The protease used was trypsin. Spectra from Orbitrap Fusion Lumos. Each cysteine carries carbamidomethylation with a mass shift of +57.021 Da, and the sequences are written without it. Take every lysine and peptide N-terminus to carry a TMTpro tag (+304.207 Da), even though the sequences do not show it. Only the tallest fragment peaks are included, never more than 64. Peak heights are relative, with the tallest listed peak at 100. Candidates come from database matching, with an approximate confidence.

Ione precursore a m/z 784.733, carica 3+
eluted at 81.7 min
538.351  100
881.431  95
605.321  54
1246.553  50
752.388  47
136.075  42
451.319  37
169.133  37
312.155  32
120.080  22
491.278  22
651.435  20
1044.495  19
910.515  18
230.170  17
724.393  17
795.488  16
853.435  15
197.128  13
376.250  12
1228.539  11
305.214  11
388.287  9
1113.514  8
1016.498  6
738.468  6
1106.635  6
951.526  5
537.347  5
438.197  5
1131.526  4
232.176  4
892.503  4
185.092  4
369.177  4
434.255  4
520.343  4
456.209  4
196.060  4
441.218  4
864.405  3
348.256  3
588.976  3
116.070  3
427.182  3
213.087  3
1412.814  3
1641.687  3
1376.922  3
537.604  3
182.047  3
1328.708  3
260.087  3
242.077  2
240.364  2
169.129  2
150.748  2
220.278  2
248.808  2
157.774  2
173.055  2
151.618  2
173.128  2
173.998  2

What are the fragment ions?
y1+ = 451.319, y2+ = 538.351, y3+ = 651.435, y4+ = 738.468, y5+ = 795.488, y6+ = 910.515, y8+ = 1106.635, b1+ = 376.250, b2+ = 491.278, b3+ = 605.321, b4+ = 752.388, b5+ = 881.431, b6+ = 1044.495, b7+ = 1131.526, b8+ = 1246.553, y2-H2O+ = 520.343, y6-H2O+ = 892.503, b5-NH3+ = 864.405, b7-H2O+ = 1113.514, b8-H2O+ = 1228.539, a1+ = 348.256, a4+ = 724.393, a5+ = 853.435, a6+ = 1016.498, PV-CO internal = 169.133, DG internal = 173.055, DP-CO internal = 185.092, PV internal = 197.128, DP internal = 213.087, DGS-H2O internal = 242.077, DGS internal = 260.087, DPV internal = 312.155, PVDG internal = 369.177, DPVD internal = 427.182, PVDGS internal = 456.209, imm. F = 120.080, imm. Y = 136.075, tag ion = 305.214

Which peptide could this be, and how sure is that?
ADNFEYSDPVDGSISK
Confidence: high, 99%